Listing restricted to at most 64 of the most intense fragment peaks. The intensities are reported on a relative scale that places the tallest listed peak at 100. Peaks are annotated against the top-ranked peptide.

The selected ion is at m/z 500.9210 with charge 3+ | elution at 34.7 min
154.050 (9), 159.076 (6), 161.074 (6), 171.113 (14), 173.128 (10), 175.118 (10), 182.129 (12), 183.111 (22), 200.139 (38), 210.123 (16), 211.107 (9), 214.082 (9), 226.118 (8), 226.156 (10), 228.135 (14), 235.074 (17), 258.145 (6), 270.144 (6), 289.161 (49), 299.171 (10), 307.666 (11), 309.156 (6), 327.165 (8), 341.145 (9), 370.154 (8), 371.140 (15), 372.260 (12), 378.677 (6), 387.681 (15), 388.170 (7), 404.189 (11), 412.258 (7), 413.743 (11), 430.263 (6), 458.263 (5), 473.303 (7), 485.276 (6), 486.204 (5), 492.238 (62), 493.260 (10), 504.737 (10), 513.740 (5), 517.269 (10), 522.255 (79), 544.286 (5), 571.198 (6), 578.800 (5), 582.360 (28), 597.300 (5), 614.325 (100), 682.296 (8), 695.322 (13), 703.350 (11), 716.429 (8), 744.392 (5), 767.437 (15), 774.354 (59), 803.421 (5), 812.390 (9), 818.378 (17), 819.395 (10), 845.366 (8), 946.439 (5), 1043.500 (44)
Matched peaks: 171.11 [b2]; 258.15 [b3]; 327.17 [b4-H2O]; 341.15 [internal-PQD]; 372.26 [y3]; 430.26 [a5]; 458.26 [b5]; 473.30 [y4]; 513.74 [y9-NH3 2+]; 522.26 [y9 2+]; 571.20 [internal-PQDDD]; 578.80 [y10 2+]; 703.35 [y6]; 818.38 [y7]; 946.44 [y8]; 1043.50 [y9]
Proposed sequence: LGSSLPQDDDTPKK - very high, 99%
Modified residues: none
Chemical formula: C63H105N17O25
Theoretical neutral mass: 1499.7468 Da
Share of listed intensity explained: 24%
Cleavages seen: 9 of 13
Order not shown by the fragments: L1-G2, P12-K14
Probably mixed in: QVC(cam)PLDNR/2 at m/z 501.24, with 175.12 [y1]; 228.14 [b2]; 289.16 [y2]; 404.19 [y3]; 517.27 [y4]; 614.33 [y5]; 774.35 [y6]

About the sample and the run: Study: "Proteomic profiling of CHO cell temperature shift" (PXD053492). The sample material stems from Cricetulus griseus. Conditions of this sample: strain: CHO-K1 (monoclonal antibody producing); material: cells; medium: SFM-II; treatment: temperature shift to 31 °C. The proteins underwent trypsin digestion. Spectra were acquired by HCD fragmentation; the instrument was Orbitrap Eclipse.